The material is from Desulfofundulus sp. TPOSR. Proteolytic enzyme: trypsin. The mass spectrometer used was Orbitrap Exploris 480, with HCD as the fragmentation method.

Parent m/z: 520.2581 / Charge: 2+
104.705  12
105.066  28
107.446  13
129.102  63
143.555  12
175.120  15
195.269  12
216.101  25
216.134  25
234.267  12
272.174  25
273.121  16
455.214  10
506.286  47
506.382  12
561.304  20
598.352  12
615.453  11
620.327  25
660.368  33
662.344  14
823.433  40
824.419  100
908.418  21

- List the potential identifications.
  #1 SQGFNPHPR (0.99)

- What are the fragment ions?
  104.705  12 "unassigned"
105.066  28 "unassigned"
107.446  13 "unassigned"
129.102  63 "unassigned"
143.555  12 "unassigned"
175.120  15 "y1"
195.269  12 "unassigned"
216.101  25 "b2"
216.134  25 "unassigned"
234.267  12 "unassigned"
272.174  25 "y2"
273.121  16 "b3"
455.214  10 "unassigned"
506.286  47 "y4"
506.382  12 "unassigned"
561.304  20 "unassigned"
598.352  12 "unassigned"
615.453  11 "unassigned"
620.327  25 "y5"
660.368  33 "unassigned"
662.344  14 "unassigned"
823.433  40 "unassigned"
824.419  100 "y7"
908.418  21 "unassigned"

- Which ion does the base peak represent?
  Peak m/z 824.419 -> y7: the last 7 residues (GFNPHPR), charge 1+.